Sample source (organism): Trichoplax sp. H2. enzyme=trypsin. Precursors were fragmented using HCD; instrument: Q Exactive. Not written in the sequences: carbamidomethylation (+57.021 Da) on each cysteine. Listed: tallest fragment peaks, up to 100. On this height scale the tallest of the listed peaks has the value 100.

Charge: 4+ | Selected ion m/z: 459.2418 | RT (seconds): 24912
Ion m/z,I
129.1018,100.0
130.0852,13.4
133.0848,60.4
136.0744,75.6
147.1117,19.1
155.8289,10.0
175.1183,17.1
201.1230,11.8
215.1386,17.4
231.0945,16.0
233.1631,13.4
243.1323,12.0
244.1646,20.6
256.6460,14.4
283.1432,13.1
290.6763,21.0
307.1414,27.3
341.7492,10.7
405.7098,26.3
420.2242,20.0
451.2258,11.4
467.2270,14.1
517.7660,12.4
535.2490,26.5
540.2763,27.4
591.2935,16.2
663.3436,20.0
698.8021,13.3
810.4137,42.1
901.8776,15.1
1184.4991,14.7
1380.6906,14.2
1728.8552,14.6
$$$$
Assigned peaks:
* 129.1018 = y1-H2O
* 130.0852 = y1-NH3
* 136.0744 = immonium Y
* 147.1117 = y1
* 215.1386 = int IE-CO
* 243.1323 = int IE
* 307.1414 = y2
* 405.7098 = y6^2
* 420.2242 = y3
* 517.7660 = y8-H2O^2
* 535.2490 = y4
* 540.2763 = b4
* 591.2935 = y9^2
* 663.3436 = y5
* 810.4137 = y6
Proposed sequence: TKYFIEEIFKDLCK
Chance of being right: 0.99
Monoisotopic mass: 1832.9383 Da
Precursor error: -0.1 ppm
Share of listed intensity explained: 60%
Backbone bonds with an ion: 8 of 13
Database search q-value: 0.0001
Precursor neutral mass: 1832.938 Da
Residues whose order the peaks leave open: T1-F4, E6-I8